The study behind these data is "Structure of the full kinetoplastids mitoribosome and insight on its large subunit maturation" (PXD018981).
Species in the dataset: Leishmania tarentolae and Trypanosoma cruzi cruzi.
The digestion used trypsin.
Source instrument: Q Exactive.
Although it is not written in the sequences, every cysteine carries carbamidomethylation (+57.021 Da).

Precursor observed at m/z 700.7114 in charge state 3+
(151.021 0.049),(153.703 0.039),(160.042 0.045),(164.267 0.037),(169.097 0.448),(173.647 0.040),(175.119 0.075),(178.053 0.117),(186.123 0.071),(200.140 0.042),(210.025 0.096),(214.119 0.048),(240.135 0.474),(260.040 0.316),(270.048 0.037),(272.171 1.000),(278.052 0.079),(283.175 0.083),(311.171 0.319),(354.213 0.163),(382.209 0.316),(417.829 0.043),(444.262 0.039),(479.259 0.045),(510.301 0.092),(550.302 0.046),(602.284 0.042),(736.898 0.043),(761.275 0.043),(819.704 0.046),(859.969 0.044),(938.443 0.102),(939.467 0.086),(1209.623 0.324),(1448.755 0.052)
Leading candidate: AAPAAPAAAAKPPVNTVAGSDPR [0.90]
Calculated monoisotopic mass: 2099.1124 Da | Precursor error: +0.0 ppm | Matched intensity: 73% | Cleavages seen: 9 of 22 | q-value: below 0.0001 | Taxon: Leishmania tarentolae | Neutral mass: 2099.112 Da | Residues whose order the peaks leave open: A1-P3, A8-K11, P12-V17, A18-D21
Fragment ions:
mz,ion
272.171,y2
240.135,b3
169.097,internal AP
1209.623,y12
311.171,b4
382.209,b5
354.213,a5
510.301,internal PAAAAK
283.175,a4
175.119,y1
186.123,internal VN-28
214.119,internal VN
550.302,b7
479.259,b6
859.969,y18^2+
602.284,y6
200.140,internal AK